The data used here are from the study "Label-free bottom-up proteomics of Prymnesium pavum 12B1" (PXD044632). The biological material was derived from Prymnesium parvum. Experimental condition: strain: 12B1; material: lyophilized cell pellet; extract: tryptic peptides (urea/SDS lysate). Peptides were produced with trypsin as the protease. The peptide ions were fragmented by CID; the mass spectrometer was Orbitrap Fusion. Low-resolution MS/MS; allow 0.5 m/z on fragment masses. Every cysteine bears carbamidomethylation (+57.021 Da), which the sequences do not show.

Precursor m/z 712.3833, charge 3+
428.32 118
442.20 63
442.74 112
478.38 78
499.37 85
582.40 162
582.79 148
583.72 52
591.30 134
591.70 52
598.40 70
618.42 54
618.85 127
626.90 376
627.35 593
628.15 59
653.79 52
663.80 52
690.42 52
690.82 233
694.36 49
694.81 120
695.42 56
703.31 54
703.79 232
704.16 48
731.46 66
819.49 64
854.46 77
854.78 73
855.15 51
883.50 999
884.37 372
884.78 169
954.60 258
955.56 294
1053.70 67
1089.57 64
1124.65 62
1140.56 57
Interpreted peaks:
mz,ion
428.32,y4
499.37,y5
598.40,y6
883.50,y9
954.60,y10
1053.70,y11
1140.56,y12
695.42,b7
591.30,b12++
626.90,b13++
854.46,b18++
582.40,b12-H2O++
884.37,y9 isotope
Peptide call: KAQAPAQQTASVAPTSVAPSPK - fairly confident, 90%
Chemical formula: C92H155N27O31
Calculated mass: 2134.1382 Da
Error: -4.8 ppm
Species: Prymnesium parvum